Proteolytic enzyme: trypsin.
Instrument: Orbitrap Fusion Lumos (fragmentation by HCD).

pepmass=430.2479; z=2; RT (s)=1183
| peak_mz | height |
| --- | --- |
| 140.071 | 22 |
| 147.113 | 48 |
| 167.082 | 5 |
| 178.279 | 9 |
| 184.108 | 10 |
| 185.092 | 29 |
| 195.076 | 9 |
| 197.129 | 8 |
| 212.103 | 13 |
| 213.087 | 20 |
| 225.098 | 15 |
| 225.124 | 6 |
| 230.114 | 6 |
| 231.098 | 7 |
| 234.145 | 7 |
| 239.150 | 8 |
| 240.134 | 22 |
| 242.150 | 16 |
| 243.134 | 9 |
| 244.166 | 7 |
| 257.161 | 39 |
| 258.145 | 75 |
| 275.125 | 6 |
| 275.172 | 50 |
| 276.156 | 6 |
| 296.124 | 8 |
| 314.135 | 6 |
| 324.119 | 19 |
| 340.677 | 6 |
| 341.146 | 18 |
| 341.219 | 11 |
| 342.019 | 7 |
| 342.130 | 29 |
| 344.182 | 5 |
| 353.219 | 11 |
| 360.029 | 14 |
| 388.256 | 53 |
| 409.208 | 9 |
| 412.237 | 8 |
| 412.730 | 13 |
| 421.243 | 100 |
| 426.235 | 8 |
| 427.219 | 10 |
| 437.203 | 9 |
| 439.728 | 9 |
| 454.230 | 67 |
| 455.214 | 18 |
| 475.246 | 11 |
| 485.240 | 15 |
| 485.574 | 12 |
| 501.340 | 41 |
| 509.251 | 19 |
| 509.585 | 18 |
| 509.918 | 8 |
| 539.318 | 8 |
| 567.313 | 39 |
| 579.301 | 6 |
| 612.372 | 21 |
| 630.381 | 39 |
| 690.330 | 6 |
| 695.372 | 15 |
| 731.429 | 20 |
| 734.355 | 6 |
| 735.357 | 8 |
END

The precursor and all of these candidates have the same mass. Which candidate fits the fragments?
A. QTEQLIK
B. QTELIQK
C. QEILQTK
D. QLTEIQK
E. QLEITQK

QTELIQK, choice B.

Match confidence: 0.99
Ion assignments: y1 = 147.113; y2 = 275.172; y3 = 388.256; y4 = 501.340; y5 = 630.381; y6 = 731.429; b2 = 230.114; y2-18 = 257.161; y2-17 = 258.145; y5-18 = 612.372; b2-18 = 212.103; b2-17 = 213.087; b3-18 = 341.146; b3-17 = 342.130; b4-18 = 454.230; b4-17 = 455.214; b5-18 = 567.313; b6-18 = 695.372; parent-18^2 = 421.243; int EL-18 = 225.124; int TE = 231.098; int IQ = 242.150; int EL = 243.134; int TEL = 344.182